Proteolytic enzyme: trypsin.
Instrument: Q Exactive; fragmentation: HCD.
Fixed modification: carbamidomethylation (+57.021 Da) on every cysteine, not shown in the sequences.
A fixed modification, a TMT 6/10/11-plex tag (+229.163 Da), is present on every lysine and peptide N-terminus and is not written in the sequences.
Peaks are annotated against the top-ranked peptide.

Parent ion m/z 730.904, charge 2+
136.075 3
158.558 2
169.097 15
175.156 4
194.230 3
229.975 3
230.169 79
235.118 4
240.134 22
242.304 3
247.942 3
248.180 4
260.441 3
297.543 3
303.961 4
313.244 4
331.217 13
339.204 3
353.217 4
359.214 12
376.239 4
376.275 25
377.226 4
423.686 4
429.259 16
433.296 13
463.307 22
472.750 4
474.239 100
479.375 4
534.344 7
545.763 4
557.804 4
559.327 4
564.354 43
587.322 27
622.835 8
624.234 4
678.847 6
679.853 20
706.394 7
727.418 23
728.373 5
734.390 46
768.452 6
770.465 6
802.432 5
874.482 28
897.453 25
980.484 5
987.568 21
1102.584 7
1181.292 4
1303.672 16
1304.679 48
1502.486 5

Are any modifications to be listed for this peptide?
No, nothing to report.

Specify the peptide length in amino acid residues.
The peptide has 8 residues.

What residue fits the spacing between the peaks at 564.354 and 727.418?
The two peaks differ by 163.064; this matches tyrosine (Y), residue mass 163.063.

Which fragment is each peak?
136.075: imm(Y)
230.169: tag ion
331.217: a1
359.214: b1
376.275: y1
463.307: y2
474.239: b2
559.327: a3
564.354: y3
587.322: b3
706.394: a4
727.418: y4
734.390: b4
874.482: y5
897.453: b5
980.484: b6-18
987.568: y6

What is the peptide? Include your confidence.
1. EDIFYTSK (confident, 99%)

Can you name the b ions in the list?
b1, b2, b3, b4 and b5.

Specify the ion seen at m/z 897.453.
m/z: 897.453 | Ion: b5 | Description: the first 5 residues (EDIFY), charge 1+

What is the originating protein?
Aldo-keto reductase family 1 member C1 (AKR1C1, Q04828), residues 77 to 84; number of other genes with the same peptide: 3.